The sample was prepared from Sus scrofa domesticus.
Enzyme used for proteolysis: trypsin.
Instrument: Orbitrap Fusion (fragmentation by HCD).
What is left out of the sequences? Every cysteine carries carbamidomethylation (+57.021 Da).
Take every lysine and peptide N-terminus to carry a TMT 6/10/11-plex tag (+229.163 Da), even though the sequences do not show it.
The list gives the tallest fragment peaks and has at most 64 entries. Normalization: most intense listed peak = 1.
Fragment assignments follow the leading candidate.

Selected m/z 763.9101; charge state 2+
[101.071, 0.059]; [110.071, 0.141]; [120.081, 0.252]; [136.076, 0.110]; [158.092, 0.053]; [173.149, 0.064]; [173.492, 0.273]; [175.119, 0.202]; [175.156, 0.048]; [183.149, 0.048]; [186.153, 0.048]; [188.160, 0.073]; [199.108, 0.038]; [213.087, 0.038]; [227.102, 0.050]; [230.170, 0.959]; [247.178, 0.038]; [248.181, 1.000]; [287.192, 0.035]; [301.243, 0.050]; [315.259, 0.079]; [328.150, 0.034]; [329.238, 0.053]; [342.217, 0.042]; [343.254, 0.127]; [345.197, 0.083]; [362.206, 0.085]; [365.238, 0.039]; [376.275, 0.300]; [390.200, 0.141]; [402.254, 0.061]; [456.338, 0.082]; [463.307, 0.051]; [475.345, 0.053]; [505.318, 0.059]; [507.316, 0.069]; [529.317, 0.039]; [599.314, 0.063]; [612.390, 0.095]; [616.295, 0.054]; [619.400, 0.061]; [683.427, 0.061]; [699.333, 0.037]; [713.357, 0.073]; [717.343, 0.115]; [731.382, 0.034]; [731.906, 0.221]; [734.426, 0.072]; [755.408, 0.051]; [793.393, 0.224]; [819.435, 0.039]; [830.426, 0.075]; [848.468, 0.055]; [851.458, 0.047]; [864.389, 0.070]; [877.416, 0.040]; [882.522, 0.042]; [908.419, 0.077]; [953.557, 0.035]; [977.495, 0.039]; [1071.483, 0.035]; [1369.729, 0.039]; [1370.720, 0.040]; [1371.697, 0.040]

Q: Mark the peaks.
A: y1+ 175.119, y7+ 793.393, y8+ 908.419, y9+ 1071.483, b1+ 343.254, b2+ 456.338, b3+ 619.400, b4+ 734.426, b5+ 848.468, y1-NH3+ 158.092, a1+ 315.259, immonium F 120.081, immonium Y 136.076, cleaved tag 230.170

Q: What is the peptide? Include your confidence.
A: LLYN(deam)NVSNFGR
Confidence: 99%

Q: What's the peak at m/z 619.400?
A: m/z 619.400 represents b3+, namely the first 3 residues (LLY), charge 1+.

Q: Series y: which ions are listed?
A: y1, y7, y8 and y9.

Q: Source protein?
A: Clathrin heavy chain (A0A4X1SSY6), residues 1310 to 1320 (shared; other genes: 3).

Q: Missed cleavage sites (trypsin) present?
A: Count: 0.